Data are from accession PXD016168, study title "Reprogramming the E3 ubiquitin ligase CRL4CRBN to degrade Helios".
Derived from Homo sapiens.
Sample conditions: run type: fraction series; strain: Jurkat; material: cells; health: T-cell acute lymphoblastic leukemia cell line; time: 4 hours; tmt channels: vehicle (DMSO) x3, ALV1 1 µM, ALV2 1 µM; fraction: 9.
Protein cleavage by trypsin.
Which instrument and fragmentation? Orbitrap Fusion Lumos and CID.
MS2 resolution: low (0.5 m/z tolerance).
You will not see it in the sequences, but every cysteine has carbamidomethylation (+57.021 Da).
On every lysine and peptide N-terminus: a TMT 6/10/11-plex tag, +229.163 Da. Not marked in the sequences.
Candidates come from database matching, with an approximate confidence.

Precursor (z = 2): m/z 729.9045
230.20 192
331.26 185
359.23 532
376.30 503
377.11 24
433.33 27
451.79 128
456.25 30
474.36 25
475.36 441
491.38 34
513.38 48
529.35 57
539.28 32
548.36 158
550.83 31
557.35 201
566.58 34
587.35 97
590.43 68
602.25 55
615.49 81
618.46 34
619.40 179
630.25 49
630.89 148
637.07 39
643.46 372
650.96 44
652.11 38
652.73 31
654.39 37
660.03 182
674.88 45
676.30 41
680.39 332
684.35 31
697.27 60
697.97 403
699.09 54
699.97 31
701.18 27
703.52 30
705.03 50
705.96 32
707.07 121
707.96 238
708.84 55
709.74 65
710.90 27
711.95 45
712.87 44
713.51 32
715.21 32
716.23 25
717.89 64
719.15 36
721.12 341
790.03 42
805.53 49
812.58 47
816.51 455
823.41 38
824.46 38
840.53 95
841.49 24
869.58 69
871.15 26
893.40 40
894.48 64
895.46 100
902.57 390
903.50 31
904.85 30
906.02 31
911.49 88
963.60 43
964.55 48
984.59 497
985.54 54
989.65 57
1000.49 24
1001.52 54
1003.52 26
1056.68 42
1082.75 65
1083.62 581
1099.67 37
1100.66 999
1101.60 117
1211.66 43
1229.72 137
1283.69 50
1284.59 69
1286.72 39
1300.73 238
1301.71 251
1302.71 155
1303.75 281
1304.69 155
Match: EPTPWAGDK 99%
Formula: C61[13C]8H105N13[15N]2O19
Precursor error: +1.7 ppm
Cleavages seen: 8 of 8
Source protein: Male-specific lethal 1 homolog (MSL1, Q68DK7)
Taxon: Homo sapiens
Stretches of unproven order: none
Fragment assignments: a1 at 331.26, b1 at 359.23, y1 at 376.30, y1 M+1 at 377.11, y6 2+ at 451.79, b2 at 456.25, y2-NH3 at 474.36, y2 at 491.38, a3 at 529.35, b3-H2O at 539.28, y3 at 548.36, y8 2+ at 550.83, b3 at 557.35, y4 at 619.40, b4 at 654.39, prec-H2O 2+ at 721.12, y5 at 805.53, b5 at 840.53, b5 M+1 at 841.49, y6 at 902.57, y6 M+1 at 903.50, b6 at 911.49, y7 at 1003.52, b8 at 1083.62, y8 at 1100.66, y8 M+1 at 1101.60